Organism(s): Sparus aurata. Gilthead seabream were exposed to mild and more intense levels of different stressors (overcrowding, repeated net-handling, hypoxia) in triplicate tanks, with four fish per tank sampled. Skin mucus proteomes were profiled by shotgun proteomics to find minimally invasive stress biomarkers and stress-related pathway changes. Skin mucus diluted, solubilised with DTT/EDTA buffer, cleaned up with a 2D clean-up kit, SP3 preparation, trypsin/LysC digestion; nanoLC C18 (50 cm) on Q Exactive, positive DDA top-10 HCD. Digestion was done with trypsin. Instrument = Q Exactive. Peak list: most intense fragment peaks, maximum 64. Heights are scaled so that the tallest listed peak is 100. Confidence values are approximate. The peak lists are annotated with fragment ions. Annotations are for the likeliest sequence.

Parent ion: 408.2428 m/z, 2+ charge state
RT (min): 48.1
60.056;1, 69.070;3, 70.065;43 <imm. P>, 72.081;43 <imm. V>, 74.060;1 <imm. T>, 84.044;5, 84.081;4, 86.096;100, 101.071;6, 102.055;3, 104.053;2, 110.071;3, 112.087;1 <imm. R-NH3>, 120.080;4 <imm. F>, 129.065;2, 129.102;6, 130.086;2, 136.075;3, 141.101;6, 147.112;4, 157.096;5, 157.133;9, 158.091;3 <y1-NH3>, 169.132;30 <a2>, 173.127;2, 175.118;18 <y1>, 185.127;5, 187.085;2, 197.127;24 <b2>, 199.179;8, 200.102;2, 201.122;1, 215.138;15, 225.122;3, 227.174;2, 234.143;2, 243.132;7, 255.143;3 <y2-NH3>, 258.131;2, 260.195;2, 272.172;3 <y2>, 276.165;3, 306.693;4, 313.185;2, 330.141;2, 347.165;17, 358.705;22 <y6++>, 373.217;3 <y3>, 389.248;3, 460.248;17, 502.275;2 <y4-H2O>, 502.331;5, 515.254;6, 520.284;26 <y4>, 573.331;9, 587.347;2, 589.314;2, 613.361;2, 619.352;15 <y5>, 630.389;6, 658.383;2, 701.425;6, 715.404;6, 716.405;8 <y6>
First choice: VPVFTPR (near certain, 99%)
Mods: none
Formula: C39H62N10O9
Precursor mass error: +1.1 ppm
Intensity explained: 44%
Bond coverage: 6 of 6
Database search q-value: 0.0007
Protein: E1 ubiquitin-activating enzyme (uba1, A0A671UQN0)
Protein's organism: Sparus aurata